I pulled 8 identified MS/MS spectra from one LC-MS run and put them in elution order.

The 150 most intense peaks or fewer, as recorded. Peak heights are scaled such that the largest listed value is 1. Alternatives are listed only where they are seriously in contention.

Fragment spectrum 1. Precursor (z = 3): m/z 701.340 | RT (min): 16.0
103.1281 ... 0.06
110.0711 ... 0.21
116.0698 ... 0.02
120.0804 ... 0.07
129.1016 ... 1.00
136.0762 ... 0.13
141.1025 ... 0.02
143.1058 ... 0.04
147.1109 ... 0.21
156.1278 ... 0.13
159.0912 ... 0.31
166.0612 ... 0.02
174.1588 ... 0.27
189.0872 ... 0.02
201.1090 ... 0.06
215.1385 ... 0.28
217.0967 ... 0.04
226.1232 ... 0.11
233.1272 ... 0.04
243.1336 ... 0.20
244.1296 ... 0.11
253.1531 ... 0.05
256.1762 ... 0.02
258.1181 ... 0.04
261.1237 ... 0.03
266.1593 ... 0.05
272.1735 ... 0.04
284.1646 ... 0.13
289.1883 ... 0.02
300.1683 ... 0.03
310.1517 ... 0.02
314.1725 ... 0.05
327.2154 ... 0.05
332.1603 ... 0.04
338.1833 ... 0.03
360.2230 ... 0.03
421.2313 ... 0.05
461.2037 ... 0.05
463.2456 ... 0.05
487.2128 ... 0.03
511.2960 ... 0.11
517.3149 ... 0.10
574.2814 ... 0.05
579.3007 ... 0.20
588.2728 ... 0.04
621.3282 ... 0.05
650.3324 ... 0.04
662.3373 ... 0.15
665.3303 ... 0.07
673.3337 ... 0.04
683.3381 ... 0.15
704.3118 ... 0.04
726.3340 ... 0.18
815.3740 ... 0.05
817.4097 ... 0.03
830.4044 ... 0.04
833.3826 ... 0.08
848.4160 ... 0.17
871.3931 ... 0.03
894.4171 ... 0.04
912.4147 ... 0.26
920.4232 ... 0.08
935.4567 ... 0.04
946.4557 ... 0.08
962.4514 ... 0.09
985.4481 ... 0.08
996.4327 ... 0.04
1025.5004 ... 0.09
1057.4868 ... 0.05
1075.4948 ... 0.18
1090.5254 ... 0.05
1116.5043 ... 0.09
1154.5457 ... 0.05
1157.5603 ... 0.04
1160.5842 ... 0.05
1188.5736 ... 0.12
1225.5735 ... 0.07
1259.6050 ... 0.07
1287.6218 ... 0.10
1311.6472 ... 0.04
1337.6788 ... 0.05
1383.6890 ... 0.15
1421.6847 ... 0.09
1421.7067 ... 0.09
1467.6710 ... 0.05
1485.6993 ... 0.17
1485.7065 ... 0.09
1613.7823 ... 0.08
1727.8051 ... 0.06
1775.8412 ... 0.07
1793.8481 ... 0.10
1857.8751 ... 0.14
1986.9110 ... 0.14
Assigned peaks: 147.1109 is y1 +K, 421.2313 is y3 +HH, 579.3007 is y5 +GT, 726.3340 is y6 +M[Oxidation], 912.4147 is y7 +W, 1025.5004 is y8 +L, 1154.5457 is y9 +E, 1225.5735 is y10 +A, 1485.6993 is y12 +PY, 1613.7823 is y13 +K, 1857.8751 is y15 +ED, 1986.9110 is y16 +E, 243.1336 is b2 +IE, 487.2128 is b4 +ED, 946.4557 is b8, 1075.4948 is b9 +E, 1188.5736 is b10 +L, 129.1016 is y1-H2O, 266.1593 is y2-H2O, 662.3373 is y6-CH4SO, 848.4160 is y7-CH4SO, 894.4171 is y7-H2O, 1421.7067 is y12-CH4SO, 1467.6710 is y12-H2O, 920.4232 is y15-H2O(2+), 985.4481 is y16-NH3(2+), 1057.4868 is b9-H2O, 215.1385 is a2, 1160.5842 is a10, 314.1725 is AEL internal, 332.1603 is PYA internal, 461.2037 is PYAE internal, 110.0711 is imm(H), 136.0762 is imm(Y), 159.0912 is imm(W)
Call: IEEDKPYAELWM[Oxidation]GTHHK with an M+2 precursor (confidence 0.90)

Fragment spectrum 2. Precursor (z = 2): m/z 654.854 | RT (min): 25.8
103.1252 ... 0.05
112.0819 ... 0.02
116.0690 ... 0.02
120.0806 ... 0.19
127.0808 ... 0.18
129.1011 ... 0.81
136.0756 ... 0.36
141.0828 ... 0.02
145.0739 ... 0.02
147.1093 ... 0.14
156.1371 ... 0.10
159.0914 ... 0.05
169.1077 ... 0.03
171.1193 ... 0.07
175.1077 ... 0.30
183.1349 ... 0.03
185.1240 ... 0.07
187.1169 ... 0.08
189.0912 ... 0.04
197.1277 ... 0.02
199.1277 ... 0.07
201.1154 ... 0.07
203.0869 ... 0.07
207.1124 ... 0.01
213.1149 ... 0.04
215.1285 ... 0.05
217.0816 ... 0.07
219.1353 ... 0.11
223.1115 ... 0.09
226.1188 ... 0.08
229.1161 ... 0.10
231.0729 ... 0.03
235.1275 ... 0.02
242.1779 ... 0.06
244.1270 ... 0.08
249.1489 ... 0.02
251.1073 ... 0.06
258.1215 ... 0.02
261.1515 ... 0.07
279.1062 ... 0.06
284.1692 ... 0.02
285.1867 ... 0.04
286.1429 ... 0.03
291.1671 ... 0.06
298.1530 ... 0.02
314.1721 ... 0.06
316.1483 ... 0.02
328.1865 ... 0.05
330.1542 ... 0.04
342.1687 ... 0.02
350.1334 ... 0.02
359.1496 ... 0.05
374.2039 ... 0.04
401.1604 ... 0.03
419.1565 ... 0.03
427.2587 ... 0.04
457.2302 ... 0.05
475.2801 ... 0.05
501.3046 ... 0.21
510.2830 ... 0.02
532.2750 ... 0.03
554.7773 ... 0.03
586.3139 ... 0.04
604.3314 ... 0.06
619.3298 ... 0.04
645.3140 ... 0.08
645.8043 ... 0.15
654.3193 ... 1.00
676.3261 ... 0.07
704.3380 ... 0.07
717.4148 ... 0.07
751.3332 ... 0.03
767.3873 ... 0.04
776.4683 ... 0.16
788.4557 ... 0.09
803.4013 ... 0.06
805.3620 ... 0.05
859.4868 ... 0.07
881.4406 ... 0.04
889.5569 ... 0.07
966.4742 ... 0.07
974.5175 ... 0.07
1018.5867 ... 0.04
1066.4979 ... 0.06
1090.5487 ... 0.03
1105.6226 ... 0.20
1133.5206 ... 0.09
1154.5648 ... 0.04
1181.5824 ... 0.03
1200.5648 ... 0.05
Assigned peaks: 291.1671 is y3 +SGK, 501.3046 is y5 +PI, 776.4683 is y7 +FK, 889.5569 is y8 +I, 1018.5867 is y9 +E, 1105.6226 is y10 +S, 203.0869 is b2 +AM, 419.1565 is b4 +SE, 129.1011 is y1-H2O, 120.0806 is imm(F)
Call: AMSEIFKPISGK with an M+1 precursor (confidence 0.99)

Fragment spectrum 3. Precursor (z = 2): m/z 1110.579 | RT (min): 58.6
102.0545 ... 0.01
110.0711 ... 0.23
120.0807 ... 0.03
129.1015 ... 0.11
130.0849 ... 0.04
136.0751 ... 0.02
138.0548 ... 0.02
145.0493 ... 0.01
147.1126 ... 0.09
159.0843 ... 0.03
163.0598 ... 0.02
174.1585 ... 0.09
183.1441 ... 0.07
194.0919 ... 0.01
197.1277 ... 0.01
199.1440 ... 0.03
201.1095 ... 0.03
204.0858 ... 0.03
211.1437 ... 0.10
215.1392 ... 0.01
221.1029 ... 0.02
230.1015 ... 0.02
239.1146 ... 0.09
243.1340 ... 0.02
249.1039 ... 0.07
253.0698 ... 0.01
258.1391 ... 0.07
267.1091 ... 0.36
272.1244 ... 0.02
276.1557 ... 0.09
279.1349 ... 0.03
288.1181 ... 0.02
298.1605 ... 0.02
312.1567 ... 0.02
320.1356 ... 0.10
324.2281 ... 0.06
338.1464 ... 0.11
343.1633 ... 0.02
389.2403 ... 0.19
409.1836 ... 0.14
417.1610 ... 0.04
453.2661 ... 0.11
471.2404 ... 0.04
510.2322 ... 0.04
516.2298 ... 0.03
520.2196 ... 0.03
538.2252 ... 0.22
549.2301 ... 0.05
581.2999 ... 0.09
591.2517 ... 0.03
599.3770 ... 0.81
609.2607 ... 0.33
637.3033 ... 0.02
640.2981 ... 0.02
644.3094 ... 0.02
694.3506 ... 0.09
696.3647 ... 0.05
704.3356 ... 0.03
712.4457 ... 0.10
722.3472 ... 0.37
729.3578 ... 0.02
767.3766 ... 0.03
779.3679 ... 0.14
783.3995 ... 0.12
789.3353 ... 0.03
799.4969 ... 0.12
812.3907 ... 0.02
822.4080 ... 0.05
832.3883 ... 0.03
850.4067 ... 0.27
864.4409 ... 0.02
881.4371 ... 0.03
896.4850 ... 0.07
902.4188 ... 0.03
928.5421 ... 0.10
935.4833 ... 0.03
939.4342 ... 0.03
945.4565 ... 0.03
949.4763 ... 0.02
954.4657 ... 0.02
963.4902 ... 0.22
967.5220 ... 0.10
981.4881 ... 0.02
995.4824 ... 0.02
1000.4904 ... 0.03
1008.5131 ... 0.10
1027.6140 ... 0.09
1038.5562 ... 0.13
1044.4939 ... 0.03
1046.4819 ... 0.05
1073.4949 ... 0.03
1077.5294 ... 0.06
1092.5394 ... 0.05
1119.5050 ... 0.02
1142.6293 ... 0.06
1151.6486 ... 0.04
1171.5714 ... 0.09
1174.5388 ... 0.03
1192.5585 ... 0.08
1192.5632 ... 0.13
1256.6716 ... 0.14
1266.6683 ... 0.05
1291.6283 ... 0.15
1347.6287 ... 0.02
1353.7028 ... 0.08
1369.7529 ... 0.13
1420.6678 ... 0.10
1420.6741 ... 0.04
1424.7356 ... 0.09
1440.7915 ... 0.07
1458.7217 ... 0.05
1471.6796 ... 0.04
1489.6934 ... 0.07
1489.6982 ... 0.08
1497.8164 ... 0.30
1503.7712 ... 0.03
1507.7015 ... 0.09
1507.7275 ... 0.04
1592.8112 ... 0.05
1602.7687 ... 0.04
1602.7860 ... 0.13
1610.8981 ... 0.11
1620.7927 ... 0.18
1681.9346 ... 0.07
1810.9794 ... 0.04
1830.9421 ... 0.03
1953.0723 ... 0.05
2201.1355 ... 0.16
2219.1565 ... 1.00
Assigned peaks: 147.1126 is y1 +K, 276.1557 is y2 +E, 389.2403 is y3 +L, 599.3770 is y5 +PI, 799.4969 is y7 +SL, 928.5421 is y8 +E, 1027.6140 is y9 +V, 1142.6293 is y10 +D, 1256.6716 is y11 +N, 1369.7529 is y12 +L, 1440.7915 is y13 +A, 1497.8164 is y14 +G, 1610.8981 is y15 +L, 1681.9346 is y16 +A, 1810.9794 is y17 +E, 1953.0723 is y19 +AA, 267.1091 is b2 +HE, 338.1464 is b3 +A, 409.1836 is b4 +A, 538.2252 is b5 +E, 609.2607 is b6 +A, 722.3472 is b7 +L, 779.3679 is b8 +G, 850.4067 is b9 +A, 963.4902 is b10 +L, 1077.5294 is b11 +N, 1192.5585 is b12 +D, 1291.6283 is b13 +V, 1420.6678 is b14 +E, 1507.7015 is b15 +S, 1620.7927 is b16 +L, 129.1015 is y1-H2O, 130.0849 is y1-NH3, 320.1356 is b3-H2O, 520.2196 is b5-H2O, 591.2517 is b6-H2O, 704.3356 is b7-H2O, 832.3883 is b9-H2O, 1174.5388 is b12-H2O, 1489.6934 is b15-H2O, 1602.7687 is b16-H2O, 239.1146 is a2, 510.2322 is a5, 694.3506 is a7, 822.4080 is a9, 2219.1565 is precursor, 211.1437 is LP internal, 215.1392 is LE-CO internal, 243.1340 is LE internal, 272.1244 is EAA internal, 324.2281 is LPI internal, 343.1633 is LND internal, 102.0545 is imm(E), 110.0711 is imm(H)
Call: HEAAEALGALNDVESLPILEK with an M+1 precursor (confidence 0.99)

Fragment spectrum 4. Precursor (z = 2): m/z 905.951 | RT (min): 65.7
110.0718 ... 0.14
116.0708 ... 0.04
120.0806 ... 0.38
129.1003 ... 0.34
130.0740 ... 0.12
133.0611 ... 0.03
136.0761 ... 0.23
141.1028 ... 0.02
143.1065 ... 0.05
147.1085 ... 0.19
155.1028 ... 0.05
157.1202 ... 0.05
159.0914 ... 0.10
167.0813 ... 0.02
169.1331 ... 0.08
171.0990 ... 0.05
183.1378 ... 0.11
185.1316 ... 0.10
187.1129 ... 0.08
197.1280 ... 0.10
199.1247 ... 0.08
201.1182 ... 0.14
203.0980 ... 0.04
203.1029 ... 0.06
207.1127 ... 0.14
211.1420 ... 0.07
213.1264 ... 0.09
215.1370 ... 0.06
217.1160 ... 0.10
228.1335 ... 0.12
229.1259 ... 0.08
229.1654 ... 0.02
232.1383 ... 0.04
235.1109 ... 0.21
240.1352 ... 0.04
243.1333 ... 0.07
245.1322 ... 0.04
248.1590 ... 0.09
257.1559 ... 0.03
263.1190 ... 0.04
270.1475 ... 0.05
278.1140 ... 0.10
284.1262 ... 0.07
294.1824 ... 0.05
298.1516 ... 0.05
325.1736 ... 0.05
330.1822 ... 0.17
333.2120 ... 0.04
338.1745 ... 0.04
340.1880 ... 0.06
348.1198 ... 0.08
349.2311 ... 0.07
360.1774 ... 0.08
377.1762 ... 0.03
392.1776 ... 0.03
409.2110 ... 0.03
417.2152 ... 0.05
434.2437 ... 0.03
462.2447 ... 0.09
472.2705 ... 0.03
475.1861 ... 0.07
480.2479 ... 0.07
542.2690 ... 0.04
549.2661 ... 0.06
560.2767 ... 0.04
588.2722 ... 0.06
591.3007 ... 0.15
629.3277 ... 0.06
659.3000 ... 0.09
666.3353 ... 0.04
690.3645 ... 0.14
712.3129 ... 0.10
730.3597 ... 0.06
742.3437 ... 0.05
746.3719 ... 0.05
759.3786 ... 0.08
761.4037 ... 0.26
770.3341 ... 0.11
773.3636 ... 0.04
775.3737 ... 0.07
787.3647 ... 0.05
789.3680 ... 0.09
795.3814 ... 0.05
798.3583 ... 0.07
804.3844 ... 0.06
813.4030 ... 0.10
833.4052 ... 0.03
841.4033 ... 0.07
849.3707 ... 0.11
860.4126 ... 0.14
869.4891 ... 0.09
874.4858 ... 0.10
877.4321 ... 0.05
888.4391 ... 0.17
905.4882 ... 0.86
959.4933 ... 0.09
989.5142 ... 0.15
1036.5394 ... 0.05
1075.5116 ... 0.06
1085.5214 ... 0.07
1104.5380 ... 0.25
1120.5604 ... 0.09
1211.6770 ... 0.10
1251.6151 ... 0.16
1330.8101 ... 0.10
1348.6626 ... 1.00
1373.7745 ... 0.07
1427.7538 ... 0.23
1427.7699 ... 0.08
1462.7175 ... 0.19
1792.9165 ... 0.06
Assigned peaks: 333.2120 is y3 +SVK, 591.3007 is y5 +EE, 690.3645 is y6 +V, 761.4037 is y7 +A, 874.4858 is y8 +I, 989.5142 is y9 +D, 1104.5380 is y10 +D, 1251.6151 is y11 +F, 1462.7175 is y13 +NP, 235.1109 is b2 +FS, 1348.6626 is b12, 330.1822 is b3-H2O, 542.2690 is b5-NH3, 207.1127 is a2, 659.3000 is PFDDIA internal, 120.0806 is imm(F)
Call: FSINPFDDIAVEESVK with an M+1 precursor (confidence 0.99)

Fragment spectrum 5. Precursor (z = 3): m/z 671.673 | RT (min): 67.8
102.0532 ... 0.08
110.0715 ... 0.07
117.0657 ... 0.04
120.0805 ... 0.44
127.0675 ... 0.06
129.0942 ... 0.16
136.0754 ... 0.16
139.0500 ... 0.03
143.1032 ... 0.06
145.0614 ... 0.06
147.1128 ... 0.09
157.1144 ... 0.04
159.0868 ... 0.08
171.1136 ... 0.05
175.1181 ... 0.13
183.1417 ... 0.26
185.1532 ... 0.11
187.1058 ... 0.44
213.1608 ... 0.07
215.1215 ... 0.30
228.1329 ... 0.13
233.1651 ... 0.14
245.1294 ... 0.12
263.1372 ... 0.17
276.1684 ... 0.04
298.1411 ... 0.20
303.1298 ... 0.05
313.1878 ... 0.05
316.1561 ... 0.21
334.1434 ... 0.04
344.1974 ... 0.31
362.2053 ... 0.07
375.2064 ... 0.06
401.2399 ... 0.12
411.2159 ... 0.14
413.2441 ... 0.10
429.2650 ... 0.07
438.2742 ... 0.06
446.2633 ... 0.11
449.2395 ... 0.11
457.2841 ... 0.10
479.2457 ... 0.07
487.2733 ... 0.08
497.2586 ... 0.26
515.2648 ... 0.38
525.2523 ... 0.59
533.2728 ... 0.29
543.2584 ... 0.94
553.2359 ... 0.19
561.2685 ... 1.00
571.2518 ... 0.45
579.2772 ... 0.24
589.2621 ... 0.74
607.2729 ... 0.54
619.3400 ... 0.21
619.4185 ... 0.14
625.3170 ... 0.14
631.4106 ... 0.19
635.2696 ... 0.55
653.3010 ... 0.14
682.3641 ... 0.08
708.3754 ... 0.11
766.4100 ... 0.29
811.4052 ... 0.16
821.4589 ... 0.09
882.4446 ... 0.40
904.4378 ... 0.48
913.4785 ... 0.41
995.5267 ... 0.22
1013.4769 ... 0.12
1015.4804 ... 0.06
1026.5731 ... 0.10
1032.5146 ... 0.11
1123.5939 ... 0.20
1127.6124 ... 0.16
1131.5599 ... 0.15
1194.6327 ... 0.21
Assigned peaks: 175.1181 is y1 +R, 682.3641 is y5, 811.4052 is y6 +E, 882.4446 is y7 +A, 995.5267 is y8 +I, 1123.5939 is y9 +Q, 1194.6327 is y10 +A, 145.0614 is b2 +GS, 1131.5599 is b11, 117.0657 is a2, 110.0715 is imm(H), 120.0805 is imm(F)
Call: GSGEFLN[Deamidated]LAQIAEELQHR (confidence 0.85)

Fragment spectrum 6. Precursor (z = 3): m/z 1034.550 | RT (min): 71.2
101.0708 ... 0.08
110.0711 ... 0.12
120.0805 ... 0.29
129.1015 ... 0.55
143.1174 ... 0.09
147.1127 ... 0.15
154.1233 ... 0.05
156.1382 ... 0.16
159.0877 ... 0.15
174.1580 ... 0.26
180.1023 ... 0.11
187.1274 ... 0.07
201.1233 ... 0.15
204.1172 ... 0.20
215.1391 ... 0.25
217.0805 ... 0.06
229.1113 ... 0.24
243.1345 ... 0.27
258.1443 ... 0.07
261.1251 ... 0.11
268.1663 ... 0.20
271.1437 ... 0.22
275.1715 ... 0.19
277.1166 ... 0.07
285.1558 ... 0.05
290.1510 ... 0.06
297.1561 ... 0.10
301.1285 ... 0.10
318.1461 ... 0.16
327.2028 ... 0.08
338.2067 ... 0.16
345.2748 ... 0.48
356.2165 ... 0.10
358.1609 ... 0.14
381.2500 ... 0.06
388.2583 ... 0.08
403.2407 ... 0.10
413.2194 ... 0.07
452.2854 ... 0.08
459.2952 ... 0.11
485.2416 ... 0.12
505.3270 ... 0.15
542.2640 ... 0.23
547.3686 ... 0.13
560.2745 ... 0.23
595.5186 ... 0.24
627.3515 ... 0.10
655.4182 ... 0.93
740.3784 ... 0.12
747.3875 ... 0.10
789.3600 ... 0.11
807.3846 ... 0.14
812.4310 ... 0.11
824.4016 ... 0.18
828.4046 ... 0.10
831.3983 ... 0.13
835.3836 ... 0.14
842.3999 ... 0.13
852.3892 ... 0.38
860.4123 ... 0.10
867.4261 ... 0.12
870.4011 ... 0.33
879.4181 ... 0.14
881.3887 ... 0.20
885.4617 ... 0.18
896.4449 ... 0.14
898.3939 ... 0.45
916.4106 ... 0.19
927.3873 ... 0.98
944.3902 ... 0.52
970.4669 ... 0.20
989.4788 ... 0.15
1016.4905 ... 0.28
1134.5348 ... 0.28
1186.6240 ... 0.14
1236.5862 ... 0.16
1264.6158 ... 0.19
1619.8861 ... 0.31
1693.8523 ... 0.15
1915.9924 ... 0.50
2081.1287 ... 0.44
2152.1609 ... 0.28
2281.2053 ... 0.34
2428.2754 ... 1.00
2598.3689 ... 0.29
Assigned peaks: 147.1127 is y1 +K, 275.1715 is y3 +AG, 388.2583 is y4 +I, 459.2952 is y5 +A, 655.4182 is y7 +PV, 1619.8861 is y16, 2081.1287 is y20, 2152.1609 is y21 +A, 2281.2053 is y22 +E, 2428.2754 is y23 +F, 2598.3689 is y25 +GI, 243.1345 is b2 +EL, 356.2165 is b3 +L, 560.2745 is b5 +M[Oxidation]G, 129.1015 is y1-H2O, 258.1443 is y3-NH3, 338.2067 is b3-H2O, 485.2416 is b4-H2O, 542.2640 is b5-H2O, 824.4016 is b15-H2O(2+), 215.1391 is a2, 268.1663 is PVA internal, 318.1461 is LM[Oxidation]G internal, 381.2500 is AIPV internal, 452.2854 is PVAIA internal, 101.0708 is imm(Q), 120.0805 is imm(F)
Call: ELLM[Oxidation]GIFEAGFEKPSPIQEEAIPVAIAGK with an M+1 precursor (confidence 0.99)

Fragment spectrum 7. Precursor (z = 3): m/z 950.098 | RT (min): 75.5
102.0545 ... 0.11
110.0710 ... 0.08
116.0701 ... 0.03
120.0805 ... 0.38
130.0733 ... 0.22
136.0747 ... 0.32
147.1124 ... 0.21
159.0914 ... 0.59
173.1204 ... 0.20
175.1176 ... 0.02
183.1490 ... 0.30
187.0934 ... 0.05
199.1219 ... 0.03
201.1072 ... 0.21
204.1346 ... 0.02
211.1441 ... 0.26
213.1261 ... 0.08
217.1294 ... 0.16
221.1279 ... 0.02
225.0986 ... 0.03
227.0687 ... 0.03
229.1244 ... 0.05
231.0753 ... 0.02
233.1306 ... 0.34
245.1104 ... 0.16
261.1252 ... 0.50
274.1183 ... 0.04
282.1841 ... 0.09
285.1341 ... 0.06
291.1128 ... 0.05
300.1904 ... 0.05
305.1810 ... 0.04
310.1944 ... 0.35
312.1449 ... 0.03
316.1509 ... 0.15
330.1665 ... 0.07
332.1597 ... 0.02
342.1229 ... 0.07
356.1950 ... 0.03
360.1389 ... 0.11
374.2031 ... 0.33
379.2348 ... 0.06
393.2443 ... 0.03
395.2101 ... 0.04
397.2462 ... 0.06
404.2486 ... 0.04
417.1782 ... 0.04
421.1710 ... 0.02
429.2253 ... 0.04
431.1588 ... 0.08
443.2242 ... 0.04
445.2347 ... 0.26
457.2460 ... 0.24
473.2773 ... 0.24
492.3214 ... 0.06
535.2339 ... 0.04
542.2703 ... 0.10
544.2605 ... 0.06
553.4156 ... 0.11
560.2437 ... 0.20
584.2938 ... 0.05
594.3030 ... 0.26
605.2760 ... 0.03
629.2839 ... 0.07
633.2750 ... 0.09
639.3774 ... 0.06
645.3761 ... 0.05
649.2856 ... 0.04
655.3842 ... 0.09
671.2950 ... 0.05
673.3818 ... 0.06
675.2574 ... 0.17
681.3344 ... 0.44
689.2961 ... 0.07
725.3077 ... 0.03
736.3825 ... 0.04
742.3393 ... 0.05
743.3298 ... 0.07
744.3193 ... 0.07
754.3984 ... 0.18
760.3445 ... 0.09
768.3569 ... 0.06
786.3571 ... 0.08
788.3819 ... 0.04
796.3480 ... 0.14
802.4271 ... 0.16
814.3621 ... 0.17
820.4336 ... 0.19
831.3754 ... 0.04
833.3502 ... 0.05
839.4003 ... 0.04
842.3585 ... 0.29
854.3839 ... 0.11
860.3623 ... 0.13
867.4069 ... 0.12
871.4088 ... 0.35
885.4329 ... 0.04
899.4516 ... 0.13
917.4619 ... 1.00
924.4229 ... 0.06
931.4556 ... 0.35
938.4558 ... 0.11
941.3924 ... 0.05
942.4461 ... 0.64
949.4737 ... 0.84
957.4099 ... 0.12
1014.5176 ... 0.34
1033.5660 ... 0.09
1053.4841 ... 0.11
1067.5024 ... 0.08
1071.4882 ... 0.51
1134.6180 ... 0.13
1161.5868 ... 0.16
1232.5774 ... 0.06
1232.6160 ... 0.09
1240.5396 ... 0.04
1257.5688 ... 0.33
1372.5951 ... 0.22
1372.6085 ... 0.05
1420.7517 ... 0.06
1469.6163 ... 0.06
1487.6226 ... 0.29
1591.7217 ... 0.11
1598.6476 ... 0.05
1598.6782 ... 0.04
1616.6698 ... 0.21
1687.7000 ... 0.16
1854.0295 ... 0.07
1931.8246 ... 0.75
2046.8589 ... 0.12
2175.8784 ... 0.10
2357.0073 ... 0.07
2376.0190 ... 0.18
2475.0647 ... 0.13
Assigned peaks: 147.1124 is y1 +K, 457.2460 is y3 +FY, 229.1244 is y3(2+), 594.3030 is y4 +H, 681.3344 is y5 +S, 871.4088 is y6 +W[Trp->Kynurenin], 942.4461 is y7 +A, 1071.4882 is y8 +E, 1257.5688 is y9 +W, 629.2839 is y9(2+), 1372.5951 is y10 +D, 1487.6226 is y11 +D, 744.3193 is y11(2+), 1616.6698 is y12 +E, 1687.7000 is y13 +A, 1931.8246 is y15 +PF, 2046.8589 is y16 +D, 2175.8784 is y17 +E, 2376.0190 is y19 +SI, 2475.0647 is y20 +V, 261.1252 is b2 +YP, 374.2031 is b3 +I, 473.2773 is b4 +V, 673.3818 is b6 +SI, 802.4271 is b7 +E, 917.4619 is b8 +D, 1014.5176 is b9 +P, 1161.5868 is b10 +F, 1232.6160 is b11 +A, 1591.7217 is b14 +EDD, 332.1597 is y5-H2O(2+), 854.3839 is y6-NH3, 924.4229 is y7-H2O, 1053.4841 is y8-H2O, 1240.5396 is y9-NH3, 1469.6163 is y11-H2O, 1598.6476 is y12-H2O, 957.4099 is y15-H2O(2+), 356.1950 is b3-H2O, 655.3842 is b6-H2O, 899.4516 is b8-H2O, 233.1306 is a2, 183.1490 is PI-CO internal, 211.1441 is PI internal, 225.0986 is SH internal, 285.1341 is HF internal, 300.1904 is IVS internal, 330.1665 is SIE internal, 397.2462 is PIVS internal, 431.1588 is DWE internal, 675.2574 is PFAEDD internal, 102.0545 is imm(E), 110.0710 is imm(H), 120.0805 is imm(F), 136.0747 is imm(Y), 159.0914 is imm(W)
Call: YPIVSIEDPFAEDDWEAW[Trp->Kynurenin]SHFYK (confidence 0.90)

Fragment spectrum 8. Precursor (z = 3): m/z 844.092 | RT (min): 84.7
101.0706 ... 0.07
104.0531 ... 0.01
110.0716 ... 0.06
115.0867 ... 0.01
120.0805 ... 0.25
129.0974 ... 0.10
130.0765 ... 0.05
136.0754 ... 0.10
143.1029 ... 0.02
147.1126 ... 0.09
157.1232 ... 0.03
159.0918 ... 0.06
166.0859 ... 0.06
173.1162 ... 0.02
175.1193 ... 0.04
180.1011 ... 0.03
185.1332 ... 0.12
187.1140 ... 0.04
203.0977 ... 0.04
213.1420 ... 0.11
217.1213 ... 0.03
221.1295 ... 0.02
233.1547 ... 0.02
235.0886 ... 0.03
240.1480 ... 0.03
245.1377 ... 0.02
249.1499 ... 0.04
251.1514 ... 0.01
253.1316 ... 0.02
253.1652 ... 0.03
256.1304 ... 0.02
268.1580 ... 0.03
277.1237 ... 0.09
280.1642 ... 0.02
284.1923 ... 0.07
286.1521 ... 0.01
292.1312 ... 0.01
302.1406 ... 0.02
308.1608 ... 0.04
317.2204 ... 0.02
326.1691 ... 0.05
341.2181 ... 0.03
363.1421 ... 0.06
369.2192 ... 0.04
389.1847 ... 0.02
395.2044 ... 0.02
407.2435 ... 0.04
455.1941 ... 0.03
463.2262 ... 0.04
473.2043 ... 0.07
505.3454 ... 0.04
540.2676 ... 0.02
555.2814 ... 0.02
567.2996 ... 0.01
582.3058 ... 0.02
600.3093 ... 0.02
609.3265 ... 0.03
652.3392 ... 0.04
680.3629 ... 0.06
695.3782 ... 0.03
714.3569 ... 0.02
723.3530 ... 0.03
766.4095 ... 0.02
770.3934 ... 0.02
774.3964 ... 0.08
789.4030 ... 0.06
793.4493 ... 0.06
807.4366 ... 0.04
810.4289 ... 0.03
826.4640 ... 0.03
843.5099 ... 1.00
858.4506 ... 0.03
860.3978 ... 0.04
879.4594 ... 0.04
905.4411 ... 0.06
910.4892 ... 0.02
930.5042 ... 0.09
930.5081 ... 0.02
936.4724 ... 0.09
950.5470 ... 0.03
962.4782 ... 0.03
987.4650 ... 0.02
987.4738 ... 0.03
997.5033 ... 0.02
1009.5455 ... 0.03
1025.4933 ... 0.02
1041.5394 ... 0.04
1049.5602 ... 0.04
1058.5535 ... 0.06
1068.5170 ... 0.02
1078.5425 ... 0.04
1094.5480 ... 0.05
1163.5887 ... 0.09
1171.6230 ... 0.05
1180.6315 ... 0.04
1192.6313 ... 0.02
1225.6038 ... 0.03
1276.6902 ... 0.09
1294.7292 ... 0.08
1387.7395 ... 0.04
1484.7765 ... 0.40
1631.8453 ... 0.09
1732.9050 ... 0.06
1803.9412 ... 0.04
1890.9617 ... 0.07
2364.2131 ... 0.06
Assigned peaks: 147.1126 is y1 +K, 609.3265 is y5, 680.3629 is y6 +A, 793.4493 is y7 +L, 930.5042 is y8 +H, 1058.5535 is y9 +Q, 1387.7395 is y12 +SEI, 1484.7765 is y13 +P, 1631.8453 is y14 +F, 1732.9050 is y15 +T, 1803.9412 is y16 +A, 1890.9617 is y17 +S, 1041.5394 is y9-NH3, 858.4506 is y15-NH3(2+), 326.1691 is b3-NH3, 473.2043 is b4-NH3, 1025.4933 is b9-H2O, 101.0706 is a1, 555.2814 is PSEIQ internal, 104.0531 is imm(M), 110.0716 is imm(H), 120.0805 is imm(F)
Call: QTLM[Oxidation]FSATFPSEIQHLASDFLK with an M+3 precursor (confidence 0.95)

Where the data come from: Digestion of the proteins employed trypsin.